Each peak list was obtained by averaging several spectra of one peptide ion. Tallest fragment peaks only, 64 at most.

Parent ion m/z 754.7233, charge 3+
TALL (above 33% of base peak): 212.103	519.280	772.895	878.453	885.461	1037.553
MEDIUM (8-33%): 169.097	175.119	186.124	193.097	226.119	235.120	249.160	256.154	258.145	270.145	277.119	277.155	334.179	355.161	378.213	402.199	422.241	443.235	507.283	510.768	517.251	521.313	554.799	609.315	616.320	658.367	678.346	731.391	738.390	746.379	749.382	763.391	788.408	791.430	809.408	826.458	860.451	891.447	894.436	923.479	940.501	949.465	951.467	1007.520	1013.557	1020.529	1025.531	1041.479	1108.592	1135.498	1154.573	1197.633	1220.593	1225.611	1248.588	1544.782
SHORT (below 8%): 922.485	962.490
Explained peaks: internal AP at 169.097, internal PN at 212.103, internal PH at 235.120, y2-NH3 at 258.145, internal FE at 277.119, b2 at 334.179, y6++ at 378.213, y3 at 422.241, y9-NH3++ at 510.768, internal PNAPH at 517.251, y9++ at 519.280, y4 at 521.313, y10++ at 554.799, internal PHVFQ at 609.315, internal PNAPHV at 616.320, y5 at 658.367, b5 at 678.346, y6-NH3 at 738.390, b6 at 791.430, y7 at 826.458, b7-H2O at 860.451, y8-NH3 at 923.479, y8 at 940.501, b8-H2O at 1007.520, y9-NH3 at 1020.529, b8 at 1025.531, y9 at 1037.553, y10 at 1108.592, b9 at 1154.573, b10 at 1225.611
Peptide: (+57.02)-IYTKDISFEAPNAPHVFQK 0.85; or IYTK(+57.02)DISFEAPNAPHVFQK 0.05
The peaks do not settle the modification site.
Mods: carbamidomethylation on the N-terminus
Calculated mass: 2261.1481 Da
Bond coverage: 12 of 18
Protein match: Protein-export protein SecB (secB, P0AG86)
Residues: 16-34
Protein's organism: Escherichia coli

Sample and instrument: The specimen is from Escherichia coli. Fragmentation: HCD.